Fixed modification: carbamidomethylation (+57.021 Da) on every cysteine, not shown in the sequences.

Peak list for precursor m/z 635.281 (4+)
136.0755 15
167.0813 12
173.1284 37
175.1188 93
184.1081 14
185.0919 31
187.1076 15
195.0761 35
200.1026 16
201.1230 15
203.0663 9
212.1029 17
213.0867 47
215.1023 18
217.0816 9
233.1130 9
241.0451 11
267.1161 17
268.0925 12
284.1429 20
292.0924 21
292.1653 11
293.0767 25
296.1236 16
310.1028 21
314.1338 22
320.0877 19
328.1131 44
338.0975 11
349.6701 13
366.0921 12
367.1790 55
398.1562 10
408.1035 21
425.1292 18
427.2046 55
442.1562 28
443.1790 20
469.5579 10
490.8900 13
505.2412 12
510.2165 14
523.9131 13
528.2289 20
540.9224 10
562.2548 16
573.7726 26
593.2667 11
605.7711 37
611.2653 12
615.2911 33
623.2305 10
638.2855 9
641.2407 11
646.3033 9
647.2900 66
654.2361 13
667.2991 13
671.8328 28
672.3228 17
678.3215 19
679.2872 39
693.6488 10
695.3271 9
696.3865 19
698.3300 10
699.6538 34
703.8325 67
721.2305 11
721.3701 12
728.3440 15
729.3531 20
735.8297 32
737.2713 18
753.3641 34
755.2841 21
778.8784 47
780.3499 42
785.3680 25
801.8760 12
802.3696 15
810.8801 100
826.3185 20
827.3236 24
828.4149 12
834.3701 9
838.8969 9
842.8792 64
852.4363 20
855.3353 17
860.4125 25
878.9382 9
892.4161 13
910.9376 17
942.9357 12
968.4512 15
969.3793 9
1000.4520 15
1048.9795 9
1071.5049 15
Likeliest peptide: NPDDPDTVDVIM[Oxidation]HM[Oxidation]LDRDHDR, 0.95
PTMs: oxidation on M12 and oxidation on M14
Molecular formula: C102H160N32O40S2
Monoisotopic mass: 2537.0911 Da
Matched intensity: 53%
Cleavages seen: 13 of 20
Measured neutral mass: 2537.095 Da
Interpreted peaks:
y1 175.1188
y3 427.2046
y5 698.3300
y5++ 349.6701
y9++ 605.7711
y10++ 679.2872
y11++ 735.8297
y11+++ 490.8900
y12++ 785.3680
y12+++ 523.9131
y13++ 842.8792
y13+++ 562.2548
y14++ 892.4161
y15++ 942.9357
y16++ 1000.4520
y16+++ 667.2991
y17++ 1048.9795
y17+++ 699.6538
b2 212.1029
b4 442.1562
b6 654.2361
b7 755.2841
b9 969.3793
y9-CH4SO++ 573.7726
y10-CH4SO++ 647.2900
y11-CH4SO++ 703.8325
y12-CH4SO++ 753.3641
y13-CH4SO++ 810.8801
y13-NH3++ 834.3701
y14-CH4SO++ 860.4125
y15-CH4SO++ 910.9376
y16-CH4SO++ 968.4512
b2-NH3 195.0761
b3-NH3 310.1028
b4-NH3 425.1292
b7-H2O 737.2713
a2 184.1081
internal PDT-H2O 296.1236
internal PDT 314.1338
internal PDD 328.1131
internal PDTVD 528.2289
internal PDDPDT 641.2407

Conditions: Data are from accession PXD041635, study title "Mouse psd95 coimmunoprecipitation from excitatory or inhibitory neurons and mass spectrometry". Sample from Mus musculus. The enzyme used for digestion was trypsin. Measured on LTQ (HCD).